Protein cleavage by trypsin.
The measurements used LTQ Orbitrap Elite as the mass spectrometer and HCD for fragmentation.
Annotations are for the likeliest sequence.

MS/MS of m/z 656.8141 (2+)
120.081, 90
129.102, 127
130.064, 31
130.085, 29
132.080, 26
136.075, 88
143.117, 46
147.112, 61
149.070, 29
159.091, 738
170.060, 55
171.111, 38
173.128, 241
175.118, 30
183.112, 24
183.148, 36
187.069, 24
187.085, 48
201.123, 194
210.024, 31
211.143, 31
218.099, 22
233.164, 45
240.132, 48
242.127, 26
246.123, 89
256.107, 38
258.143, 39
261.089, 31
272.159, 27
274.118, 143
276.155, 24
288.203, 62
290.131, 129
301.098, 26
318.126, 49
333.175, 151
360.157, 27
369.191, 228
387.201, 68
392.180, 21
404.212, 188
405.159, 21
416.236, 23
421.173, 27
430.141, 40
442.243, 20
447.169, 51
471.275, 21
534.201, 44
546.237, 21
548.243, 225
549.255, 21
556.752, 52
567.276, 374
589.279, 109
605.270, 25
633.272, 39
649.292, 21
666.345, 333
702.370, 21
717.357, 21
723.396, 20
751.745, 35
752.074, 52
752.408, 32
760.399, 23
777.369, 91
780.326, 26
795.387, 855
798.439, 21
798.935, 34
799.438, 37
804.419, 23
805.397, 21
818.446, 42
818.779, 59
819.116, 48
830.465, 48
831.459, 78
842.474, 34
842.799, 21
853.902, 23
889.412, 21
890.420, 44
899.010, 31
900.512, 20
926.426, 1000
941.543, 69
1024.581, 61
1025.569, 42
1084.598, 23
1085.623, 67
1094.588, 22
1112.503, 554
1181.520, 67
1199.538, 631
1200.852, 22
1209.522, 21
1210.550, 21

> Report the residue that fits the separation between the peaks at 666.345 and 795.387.
A difference of 129.042 is observed; it matches glutamate (E), residue mass 129.043.

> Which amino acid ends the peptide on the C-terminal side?
Lysine (K).

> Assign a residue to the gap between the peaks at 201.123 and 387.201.
The spacing comes out at 186.078. That corresponds to tryptophan (W), residue mass 186.079.

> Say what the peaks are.
y1-H2O+ (129.102), y1-NH3+ (130.085), imm. Y (136.075), y1+ (147.112), imm. W (159.091), a2+ (173.128), b2-H2O+ (183.112), internal GE (187.069), b2+ (201.123), internal SW-CO (246.123), internal SW-H2O (256.107), y2-H2O+ (258.143), internal ME (261.089), internal SW (274.118), y2+ (276.155), internal WM-CO (290.131), internal WM (318.126), y3+ (333.175), internal MEV (360.157), b3-H2O+ (369.191), b3+ (387.201), internal EVY (392.180), y4+ (404.212), internal SWM (405.159), internal YAGE (421.173), internal WME (447.169), internal SWME (534.201), internal WMEV (546.237), y9-NH3++ (548.243), y9++ (556.752), y5+ (567.276), y6+ (666.345), y7-H2O+ (777.369), y7+ (795.387), y8+ (926.426), y9+ (1112.503), y10-H2O+ (1181.520), y10+ (1199.538)

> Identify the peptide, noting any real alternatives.
ISWMEVYAGEK
Estimated confidence: secure, 99%

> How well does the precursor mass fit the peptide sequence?
From the calculated m/z, 656.8157, an error of -2.5 ppm follows.

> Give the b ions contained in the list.
b2 and b3.

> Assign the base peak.
m/z 926.426, ion y8+, the last 8 residues (MEVYAGEK), charge 1+.

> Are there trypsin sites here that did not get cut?
None.